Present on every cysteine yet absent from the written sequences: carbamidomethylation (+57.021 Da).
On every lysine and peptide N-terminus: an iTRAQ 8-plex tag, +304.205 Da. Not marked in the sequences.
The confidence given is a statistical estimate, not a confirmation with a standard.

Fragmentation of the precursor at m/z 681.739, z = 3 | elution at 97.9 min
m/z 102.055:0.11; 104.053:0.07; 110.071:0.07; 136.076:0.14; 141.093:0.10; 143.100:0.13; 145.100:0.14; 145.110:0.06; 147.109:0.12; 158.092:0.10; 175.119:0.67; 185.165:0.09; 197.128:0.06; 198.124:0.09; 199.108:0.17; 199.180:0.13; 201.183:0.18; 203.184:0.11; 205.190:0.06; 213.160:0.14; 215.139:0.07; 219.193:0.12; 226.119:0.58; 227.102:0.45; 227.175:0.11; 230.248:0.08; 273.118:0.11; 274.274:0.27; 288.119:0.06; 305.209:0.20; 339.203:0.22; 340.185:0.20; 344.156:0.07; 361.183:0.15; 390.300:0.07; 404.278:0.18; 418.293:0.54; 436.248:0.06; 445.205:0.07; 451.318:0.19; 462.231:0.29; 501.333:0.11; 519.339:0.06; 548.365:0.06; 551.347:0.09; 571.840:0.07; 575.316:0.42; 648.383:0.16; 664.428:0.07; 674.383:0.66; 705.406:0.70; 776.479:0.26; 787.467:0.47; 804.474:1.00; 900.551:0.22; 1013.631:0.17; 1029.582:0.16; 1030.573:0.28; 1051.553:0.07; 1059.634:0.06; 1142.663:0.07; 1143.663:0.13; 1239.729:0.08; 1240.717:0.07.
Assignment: ITEGVPQ[Deamidated]LLIVLTADR [leaning]; else ITEGVPQLLIVLTADR picked at isotope +1 [doubtful]
Either deamidation, or the instrument picked a heavier isotope.
Protein match: Collagen alpha-3(VI) chain (COL6A3, P12111)
Residues: 1128-1143
Taxon: Homo sapiens
Fragment annotation, taking the likeliest candidate: 804.47 [b(5)] | 705.41 [b(4)] | 175.12 [y(1)] | 674.38 [y(6)] | 418.29 [b(1)] | 787.47 [y(7)] | 227.10 [internal PQ[Deamidated]] | 575.32 [y(5)] | 462.23 [y(4)] | 1030.57 [b(7)] | 776.48 [a(5)] | 900.55 [y(8)] | 340.19 [internal PQ[Deamidated]L] | 199.11 [internal PQ[Deamidated]-CO] | 1013.63 [y(9)] | 648.38 [b(3)] | 361.18 [y(3)] | 213.16 [internal IV] | 1143.66 [b(8)] | 199.18 [internal LL-CO] | 227.18 [internal LL] | 501.33 [b(2)-H2O] | 102.06 [Imm-E] | 273.12 [y(2)-NH3] | 158.09 [y(1)-NH3] | 185.17 [internal IV-CO] | 1239.73 [y(11)] | 215.14 [internal LT] | 571.84 [y(10)^2+] | 390.30 [a(1)] | 344.16 [y(3)-NH3] | 445.21 [y(4)-NH3] | 1142.66 [y(10)] | 519.34 [b(2)] | 197.13 [internal VP] | 288.12 [internal TEG]

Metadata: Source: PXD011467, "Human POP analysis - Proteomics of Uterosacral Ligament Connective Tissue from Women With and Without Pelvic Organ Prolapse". Sample: Homo sapiens. Sample details: material: uterosacral ligament connective tissue. Digestion: trypsin. Analysis was carried out on Q Exactive.